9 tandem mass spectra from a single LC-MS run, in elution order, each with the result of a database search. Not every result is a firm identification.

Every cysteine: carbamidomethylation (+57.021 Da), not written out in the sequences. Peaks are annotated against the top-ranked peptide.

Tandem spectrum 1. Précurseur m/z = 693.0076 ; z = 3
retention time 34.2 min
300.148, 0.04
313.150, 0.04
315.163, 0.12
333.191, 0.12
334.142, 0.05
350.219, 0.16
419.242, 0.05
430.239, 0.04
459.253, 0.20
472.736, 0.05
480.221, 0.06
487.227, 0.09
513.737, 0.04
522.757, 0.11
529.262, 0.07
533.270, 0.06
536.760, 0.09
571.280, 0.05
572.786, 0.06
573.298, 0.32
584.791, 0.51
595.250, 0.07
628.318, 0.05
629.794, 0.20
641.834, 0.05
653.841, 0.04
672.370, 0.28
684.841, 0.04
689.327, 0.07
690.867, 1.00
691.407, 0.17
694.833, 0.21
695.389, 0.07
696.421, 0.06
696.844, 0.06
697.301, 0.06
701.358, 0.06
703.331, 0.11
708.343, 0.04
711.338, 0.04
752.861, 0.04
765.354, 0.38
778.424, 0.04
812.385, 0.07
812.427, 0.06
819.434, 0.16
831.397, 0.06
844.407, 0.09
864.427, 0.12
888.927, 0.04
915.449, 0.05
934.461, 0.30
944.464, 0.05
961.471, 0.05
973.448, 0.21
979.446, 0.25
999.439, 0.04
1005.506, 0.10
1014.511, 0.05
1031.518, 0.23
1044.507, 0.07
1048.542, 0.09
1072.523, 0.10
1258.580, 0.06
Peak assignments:
| m/z | ion |
|---|---|
| 459.253 | y4 |
| 573.298 | y5 +N |
| 672.370 | y6 +V |
| 819.434 | y7 +F |
| 934.461 | y8 +D |
| 1005.506 | y9 +A |
| 844.407 | b7 |
| 973.448 | b8 +E |
| 487.227 | b8++ |
| 1072.523 | b9 +V |
| 536.760 | b9++ |
| 1258.580 | b11 +AD |
| 629.794 | b11++ |
| 703.331 | b12++ +F |
| 752.861 | b13++ +V |
| 313.150 | int PNT |
| 334.142 | int ADF |
Sequences that fit:
- KKLEDDDEVADFVNPNTK - secure, 99%

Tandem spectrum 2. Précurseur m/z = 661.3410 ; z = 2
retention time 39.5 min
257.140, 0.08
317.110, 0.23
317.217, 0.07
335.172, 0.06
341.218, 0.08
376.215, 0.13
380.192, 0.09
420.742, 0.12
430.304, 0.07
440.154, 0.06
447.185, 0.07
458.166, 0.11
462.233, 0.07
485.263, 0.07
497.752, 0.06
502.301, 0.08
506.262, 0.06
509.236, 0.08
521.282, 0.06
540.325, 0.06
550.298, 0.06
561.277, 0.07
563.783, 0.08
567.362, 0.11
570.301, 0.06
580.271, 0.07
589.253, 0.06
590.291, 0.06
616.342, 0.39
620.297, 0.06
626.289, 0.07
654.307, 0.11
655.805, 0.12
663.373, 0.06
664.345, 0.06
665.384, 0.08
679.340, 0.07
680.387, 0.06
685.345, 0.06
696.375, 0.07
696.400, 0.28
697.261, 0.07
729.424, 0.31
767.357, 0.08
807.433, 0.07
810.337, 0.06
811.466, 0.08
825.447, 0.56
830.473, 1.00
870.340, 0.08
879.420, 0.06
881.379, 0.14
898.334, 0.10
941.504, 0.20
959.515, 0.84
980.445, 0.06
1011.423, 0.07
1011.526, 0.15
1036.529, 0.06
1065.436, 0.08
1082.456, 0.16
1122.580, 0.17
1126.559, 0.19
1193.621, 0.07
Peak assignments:
| m/z | ion |
|---|---|
| 502.301 | y4 |
| 616.342 | y5 +N |
| 729.424 | y6 +L |
| 830.473 | y7 +T |
| 959.515 | y8 +E |
| 1122.580 | y9 +Y |
| 1193.621 | y10 +A |
| 941.504 | y8-H2O |
Sequences that fit:
- GAAYETLNEVVR - secure, 99%

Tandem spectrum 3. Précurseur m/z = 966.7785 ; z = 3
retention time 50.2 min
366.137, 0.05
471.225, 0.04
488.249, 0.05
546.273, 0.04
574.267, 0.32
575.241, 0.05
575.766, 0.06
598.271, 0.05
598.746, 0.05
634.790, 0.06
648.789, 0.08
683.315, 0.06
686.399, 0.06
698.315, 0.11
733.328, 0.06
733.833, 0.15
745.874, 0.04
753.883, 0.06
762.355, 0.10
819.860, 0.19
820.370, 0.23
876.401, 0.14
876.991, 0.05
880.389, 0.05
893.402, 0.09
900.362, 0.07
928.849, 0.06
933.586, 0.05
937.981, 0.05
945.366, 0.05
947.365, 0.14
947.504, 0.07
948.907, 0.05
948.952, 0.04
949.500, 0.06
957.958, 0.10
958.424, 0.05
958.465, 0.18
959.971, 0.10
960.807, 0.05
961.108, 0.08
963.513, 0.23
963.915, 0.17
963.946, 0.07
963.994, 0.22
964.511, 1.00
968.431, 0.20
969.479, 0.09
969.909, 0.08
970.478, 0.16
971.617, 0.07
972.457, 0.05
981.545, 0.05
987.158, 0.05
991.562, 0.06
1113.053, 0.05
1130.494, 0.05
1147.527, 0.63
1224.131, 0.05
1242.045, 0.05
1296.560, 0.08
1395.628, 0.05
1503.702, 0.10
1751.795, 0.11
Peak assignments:
| m/z | ion |
|---|---|
| 1147.527 | y11 |
| 574.267 | y11++ |
| 1503.702 | y15 |
| 1296.560 | b12 |
| 648.789 | b12++ |
| 1395.628 | b13 +V |
| 698.315 | b13++ |
| 733.833 | b14++ +A |
| 819.860 | b16++ +GD |
| 1751.795 | b17 +I |
| 876.401 | b17++ |
| 1130.494 | y11-NH3 |
| 961.108 | p-NH3+++ |
Sequences that fit:
- AYFFHGSSGENVVAGDIPADM(ox)EGLVGDK - uncertain, 60%

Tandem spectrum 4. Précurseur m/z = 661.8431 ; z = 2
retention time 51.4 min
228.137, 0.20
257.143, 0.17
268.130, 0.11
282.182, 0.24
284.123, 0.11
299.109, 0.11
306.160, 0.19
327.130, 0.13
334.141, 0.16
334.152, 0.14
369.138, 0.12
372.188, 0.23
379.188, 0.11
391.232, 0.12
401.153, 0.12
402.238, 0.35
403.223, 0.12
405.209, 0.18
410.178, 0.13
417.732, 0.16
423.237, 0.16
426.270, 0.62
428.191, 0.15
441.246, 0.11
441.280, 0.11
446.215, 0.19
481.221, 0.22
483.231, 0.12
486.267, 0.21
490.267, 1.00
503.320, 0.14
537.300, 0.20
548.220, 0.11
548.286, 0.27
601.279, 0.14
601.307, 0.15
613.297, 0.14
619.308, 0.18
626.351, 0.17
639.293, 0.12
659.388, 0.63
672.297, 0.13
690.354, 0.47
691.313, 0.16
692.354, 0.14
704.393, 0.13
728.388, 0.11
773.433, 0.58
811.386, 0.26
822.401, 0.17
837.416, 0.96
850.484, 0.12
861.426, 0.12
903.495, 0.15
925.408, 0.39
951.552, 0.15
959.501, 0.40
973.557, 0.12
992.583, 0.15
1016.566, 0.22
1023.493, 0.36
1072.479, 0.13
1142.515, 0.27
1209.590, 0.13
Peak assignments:
| m/z | ion |
|---|---|
| 490.267 | y4 |
| 619.308 | y5 +E |
| 690.354 | y6 +A |
| 837.416 | y7 +F |
| 1023.493 | y8 +W |
| 1209.590 | y10 +SV |
| 486.267 | b4 |
| 426.270 | y4-CH4SO |
| 601.307 | y5-H2O |
| 626.351 | y6-CH4SO |
| 282.182 | b3-H2O |
Sequences that fit:
- LSVWFAEPM(ox)VK - secure, 99%

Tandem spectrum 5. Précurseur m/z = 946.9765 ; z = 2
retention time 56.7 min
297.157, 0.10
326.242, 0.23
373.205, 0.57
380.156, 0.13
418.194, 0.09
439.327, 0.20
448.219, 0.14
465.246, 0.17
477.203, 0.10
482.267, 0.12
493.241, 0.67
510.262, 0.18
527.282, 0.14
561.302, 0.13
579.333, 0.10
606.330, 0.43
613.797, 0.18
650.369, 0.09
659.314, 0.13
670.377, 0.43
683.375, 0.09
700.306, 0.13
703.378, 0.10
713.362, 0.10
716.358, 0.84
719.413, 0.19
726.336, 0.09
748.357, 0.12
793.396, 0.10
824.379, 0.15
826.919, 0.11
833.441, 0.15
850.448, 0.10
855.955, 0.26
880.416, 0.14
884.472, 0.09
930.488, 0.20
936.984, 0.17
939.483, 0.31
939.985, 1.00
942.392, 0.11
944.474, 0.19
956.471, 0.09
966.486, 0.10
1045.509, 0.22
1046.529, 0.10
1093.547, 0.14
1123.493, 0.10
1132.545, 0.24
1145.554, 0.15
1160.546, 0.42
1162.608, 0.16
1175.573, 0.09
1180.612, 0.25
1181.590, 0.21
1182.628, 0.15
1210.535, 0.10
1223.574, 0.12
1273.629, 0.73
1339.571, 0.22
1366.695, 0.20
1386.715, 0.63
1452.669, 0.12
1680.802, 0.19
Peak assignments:
| m/z | ion |
|---|---|
| 373.205 | y3 +PEK |
| 670.377 | y6 +PSI |
| 833.441 | y7 +Y |
| 1093.547 | y9 +LM(ox) |
| 1180.612 | y10 +S |
| 1366.695 | y11 +W |
| 1680.802 | y15 |
| 527.282 | b6 |
| 713.362 | b7 +W |
| 1223.574 | b11 |
Sequences that fit:
- IVGADAWSLM(ox)YPSIPEK - probable, 90%

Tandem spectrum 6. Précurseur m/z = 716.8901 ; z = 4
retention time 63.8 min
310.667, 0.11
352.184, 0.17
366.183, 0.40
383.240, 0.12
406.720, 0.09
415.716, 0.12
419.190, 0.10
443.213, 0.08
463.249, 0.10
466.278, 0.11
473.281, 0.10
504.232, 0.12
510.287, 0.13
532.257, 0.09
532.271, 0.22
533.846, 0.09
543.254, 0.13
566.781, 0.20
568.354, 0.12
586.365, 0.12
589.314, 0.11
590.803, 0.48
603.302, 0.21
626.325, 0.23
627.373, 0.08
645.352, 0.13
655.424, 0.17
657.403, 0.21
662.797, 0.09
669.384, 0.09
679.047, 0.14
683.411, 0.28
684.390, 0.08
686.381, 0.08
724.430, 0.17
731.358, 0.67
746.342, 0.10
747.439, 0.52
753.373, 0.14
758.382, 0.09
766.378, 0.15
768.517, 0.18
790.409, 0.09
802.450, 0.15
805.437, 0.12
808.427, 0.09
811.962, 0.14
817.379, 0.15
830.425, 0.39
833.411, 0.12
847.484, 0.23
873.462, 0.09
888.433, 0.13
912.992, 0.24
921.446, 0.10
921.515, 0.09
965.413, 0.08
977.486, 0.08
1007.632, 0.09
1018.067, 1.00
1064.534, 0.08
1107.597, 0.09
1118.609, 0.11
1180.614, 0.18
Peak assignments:
| m/z | ion |
|---|---|
| 383.240 | y3 +HVK |
| 724.430 | y6 +DLI |
| 1007.632 | y9 +GLI |
| 568.354 | y10++ +Q |
| 466.278 | y12+++ +NF |
| 912.992 | y16++ |
| 1018.067 | y18++ +PI |
| 679.047 | y18+++ |
| 504.232 | b5 |
| 603.302 | b6 +V |
| 731.358 | b7 +Q |
| 366.183 | b7++ |
| 830.425 | b8 +V |
| 415.716 | b8++ |
| 790.409 | b22+++ |
Sequences that fit:
- HHSAAVQVPIGLEENFQGLIDLIHVK - probable, 90%

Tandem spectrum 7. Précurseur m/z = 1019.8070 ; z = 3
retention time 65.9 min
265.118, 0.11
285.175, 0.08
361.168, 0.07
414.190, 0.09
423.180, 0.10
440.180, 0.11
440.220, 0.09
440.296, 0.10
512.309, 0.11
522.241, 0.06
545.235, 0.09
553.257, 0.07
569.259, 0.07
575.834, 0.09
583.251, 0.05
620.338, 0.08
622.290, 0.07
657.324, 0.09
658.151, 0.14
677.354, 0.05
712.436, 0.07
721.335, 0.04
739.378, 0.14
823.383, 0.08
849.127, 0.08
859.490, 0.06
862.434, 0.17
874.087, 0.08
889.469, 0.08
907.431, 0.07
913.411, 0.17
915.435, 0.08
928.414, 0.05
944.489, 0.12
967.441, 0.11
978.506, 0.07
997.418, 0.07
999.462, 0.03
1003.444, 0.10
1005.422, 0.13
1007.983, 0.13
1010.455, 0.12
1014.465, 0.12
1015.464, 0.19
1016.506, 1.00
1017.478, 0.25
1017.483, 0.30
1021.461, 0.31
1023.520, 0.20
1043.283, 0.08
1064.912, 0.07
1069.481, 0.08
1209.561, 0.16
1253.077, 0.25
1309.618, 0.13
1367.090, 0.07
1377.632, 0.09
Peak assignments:
| m/z | ion |
|---|---|
| 677.354 | y6 |
| 862.434 | y8 +NA |
| 915.435 | y16++ |
| 1209.561 | y22++ |
| 1253.077 | y23++ +S |
| 1309.618 | y24++ +L |
| 440.180 | b3 +EYF |
| 622.290 | b5-H2O |
| 265.118 | a2 |
Sequences that fit:
- EYFLSGDTSEVVHCLDTELNASSSQLR - probable, 90%

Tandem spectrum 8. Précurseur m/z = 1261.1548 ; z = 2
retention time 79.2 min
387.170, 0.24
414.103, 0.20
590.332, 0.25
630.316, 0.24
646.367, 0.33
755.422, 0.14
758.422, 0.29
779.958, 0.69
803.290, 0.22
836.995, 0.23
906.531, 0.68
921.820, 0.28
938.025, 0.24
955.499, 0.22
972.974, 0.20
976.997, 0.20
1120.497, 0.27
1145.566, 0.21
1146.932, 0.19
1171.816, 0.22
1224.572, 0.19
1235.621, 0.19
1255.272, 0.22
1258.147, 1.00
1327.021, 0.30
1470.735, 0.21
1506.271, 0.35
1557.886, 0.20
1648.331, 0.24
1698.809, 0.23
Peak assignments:
| m/z | ion |
|---|---|
| 646.367 | y6 |
| 906.531 | y8 +FI |
| 755.422 | b7 |
| 1145.566 | b10 +CTE |
Sequences that fit:
- LLTALNECTEWGQVFILDALSK - uncertain, 60%

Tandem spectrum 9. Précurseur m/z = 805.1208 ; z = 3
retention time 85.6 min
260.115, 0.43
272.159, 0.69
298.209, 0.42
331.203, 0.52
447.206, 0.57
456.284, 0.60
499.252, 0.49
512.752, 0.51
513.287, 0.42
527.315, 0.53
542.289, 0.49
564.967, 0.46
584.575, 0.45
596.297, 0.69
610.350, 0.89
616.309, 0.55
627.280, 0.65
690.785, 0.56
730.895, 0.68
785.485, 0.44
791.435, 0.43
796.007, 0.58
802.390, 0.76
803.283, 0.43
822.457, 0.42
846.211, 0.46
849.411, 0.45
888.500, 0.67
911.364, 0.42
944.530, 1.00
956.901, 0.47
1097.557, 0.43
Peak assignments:
| m/z | ion |
|---|---|
| 888.500 | y8 |
| 610.350 | y11++ +ALF |
| 730.895 | y14++ +SPG |
| 272.159 | b3 +SAL |
| 456.284 | b5 +LA |
| 527.315 | b6 +A |
| 822.457 | b9-H2O |
Sequences that fit:
- SALLAALEALSPGALFGLVTFSHK - probable, 90%

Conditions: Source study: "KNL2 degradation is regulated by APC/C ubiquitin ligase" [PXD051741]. Species of origin: Arabidopsis thaliana. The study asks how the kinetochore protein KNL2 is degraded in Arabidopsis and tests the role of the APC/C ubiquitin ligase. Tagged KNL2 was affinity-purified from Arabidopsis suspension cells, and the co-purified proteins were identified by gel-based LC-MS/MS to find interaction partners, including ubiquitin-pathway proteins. Sample details: extract: IgG bead affinity purification, in-gel tryptic digest. Digestion protease: trypsin. Mass spectrometer: maXis.